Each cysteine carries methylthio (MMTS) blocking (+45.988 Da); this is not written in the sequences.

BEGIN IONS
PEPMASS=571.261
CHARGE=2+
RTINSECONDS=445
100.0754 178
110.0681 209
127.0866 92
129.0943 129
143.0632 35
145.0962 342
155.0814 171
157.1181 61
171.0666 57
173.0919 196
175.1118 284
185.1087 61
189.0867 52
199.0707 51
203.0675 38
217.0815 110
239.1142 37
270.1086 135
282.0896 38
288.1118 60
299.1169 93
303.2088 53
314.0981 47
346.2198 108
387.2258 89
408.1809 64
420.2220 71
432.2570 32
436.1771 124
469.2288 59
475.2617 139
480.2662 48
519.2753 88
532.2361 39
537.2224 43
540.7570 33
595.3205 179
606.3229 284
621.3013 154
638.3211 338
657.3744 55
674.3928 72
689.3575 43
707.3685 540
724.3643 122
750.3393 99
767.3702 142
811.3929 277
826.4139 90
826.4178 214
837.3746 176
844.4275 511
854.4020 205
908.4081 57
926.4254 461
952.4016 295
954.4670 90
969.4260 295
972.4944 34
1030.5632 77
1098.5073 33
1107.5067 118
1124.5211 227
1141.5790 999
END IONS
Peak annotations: 346.2198 is y2 +K(carb)R; 475.2617 is y3 +E; 638.3211 is y4 +Y; 767.3702 is y5 +E; 854.4020 is y6 +S; 969.4260 is y7 +D; 173.0919 is b2 +AT; 621.3013 is y4-17; 750.3393 is y5-17; 837.3746 is y6-17; 952.4016 is y7-17; 155.0814 is b2-18; 270.1086 is b3-18; 145.0962 is a2
Sequences that fit:
* ATDSEYEK(carb)R, highly likely, 90%
Mods: carbamylation on K8; Molecular formula: C46H72N14O20; Calculated monoisotopic mass: 1140.5047 Da; Matched intensity: 29%; Cleavages seen: 6 of 8; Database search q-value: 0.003; Observed mass: 1140.507 Da; Stretches of unproven order: A1-T2, K8-R9

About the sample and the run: organism=Acipenser baerii. Comparative proteomic study of eggs and ovarian fluid collected from the same five hormonally stimulated Siberian sturgeon females in the spawning season. The aim was to characterise the protein composition of both materials and identify differentially abundant proteins and their functions. Protease used: trypsin. Which instrument? Orbitrap Exploris 480.